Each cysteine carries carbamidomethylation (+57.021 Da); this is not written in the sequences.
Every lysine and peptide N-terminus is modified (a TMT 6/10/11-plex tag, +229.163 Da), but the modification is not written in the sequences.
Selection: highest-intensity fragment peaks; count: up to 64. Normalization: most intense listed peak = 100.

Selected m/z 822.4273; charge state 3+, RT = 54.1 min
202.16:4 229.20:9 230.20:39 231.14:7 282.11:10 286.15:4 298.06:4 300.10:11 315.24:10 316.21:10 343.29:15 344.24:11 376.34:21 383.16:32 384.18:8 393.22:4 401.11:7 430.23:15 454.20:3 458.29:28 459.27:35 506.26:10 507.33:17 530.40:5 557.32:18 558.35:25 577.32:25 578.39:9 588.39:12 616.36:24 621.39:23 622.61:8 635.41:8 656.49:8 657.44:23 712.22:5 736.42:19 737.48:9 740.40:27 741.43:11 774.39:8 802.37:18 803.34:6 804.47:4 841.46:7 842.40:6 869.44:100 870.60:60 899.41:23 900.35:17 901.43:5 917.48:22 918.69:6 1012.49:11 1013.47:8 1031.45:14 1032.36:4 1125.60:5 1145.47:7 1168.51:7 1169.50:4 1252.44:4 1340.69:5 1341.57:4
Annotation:
376.34 y1
507.33 y2
621.39 y3
736.42 y4
899.41 y5
1012.49 y6
1125.60 y7
343.29 b1
506.26 b2
577.32 b3
740.40 b4
869.44 b5
1168.51 b8
635.41 b9 2+
1340.69 b10
315.24 a1
841.46 a5
578.39 b3 M+1
737.48 y4 M+1
741.43 b4 M+1
870.60 b5 M+1
1013.47 y6 M+1
1169.50 b8 M+1
1341.57 b10 M+1
Top candidate: LYAYEPSDTALLYDNMK 99%
Modified residues: only the fixed ones
Elemental formula: C107[13C]8H175N21[15N]2O34S
Calculated monoisotopic mass: 2464.2602 Da
Error: -0.0 ppm
Explained intensity: 47%
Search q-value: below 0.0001
From protein: Anterior gradient protein 2 homolog (Agr2, O88312)
Observed mass: 2464.260 Da

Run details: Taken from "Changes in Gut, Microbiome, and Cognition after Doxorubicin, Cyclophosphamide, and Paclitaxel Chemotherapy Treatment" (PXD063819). organism=Mus musculus. Cleavage enzyme: trypsin. The mass spectrometer used for acquisition was Orbitrap Eclipse. Low-resolution MS/MS; allow 0.5 m/z on fragment masses.